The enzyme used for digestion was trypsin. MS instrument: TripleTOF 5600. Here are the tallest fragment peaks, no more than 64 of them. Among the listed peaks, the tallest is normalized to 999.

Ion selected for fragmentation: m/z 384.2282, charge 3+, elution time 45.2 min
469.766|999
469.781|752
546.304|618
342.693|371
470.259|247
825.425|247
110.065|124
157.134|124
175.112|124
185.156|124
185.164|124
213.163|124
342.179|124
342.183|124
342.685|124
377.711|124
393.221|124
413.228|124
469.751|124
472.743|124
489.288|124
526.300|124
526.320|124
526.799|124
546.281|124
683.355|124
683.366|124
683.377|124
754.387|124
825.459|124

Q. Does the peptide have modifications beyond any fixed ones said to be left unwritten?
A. No.

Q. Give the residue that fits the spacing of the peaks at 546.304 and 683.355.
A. It works out to 137.051, which fits histidine (H) (residue mass 137.059).

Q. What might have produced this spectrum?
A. VIIAAHGNSLR
Match confidence: secure

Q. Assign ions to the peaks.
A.
469.766  y(9)(2+)
546.304  y(5)
825.425  y(8)
185.164  a(2)
213.163  b(2)
342.183  y(6)(2+)
377.711  y(7)(2+)
413.228  y(8)(2+)
489.288  y(4)
526.300  y(10)(2+)
526.799  y(10)(2+) isotope
683.355  y(6)
754.387  y(7)

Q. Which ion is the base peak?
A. That's y(9)(2+) at m/z 469.766, in other words the last 9 residues (IAAHGNSLR), charge 2+.

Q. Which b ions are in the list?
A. b2.

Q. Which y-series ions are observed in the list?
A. y4, y5, y6, y7, y8, y9 and y10.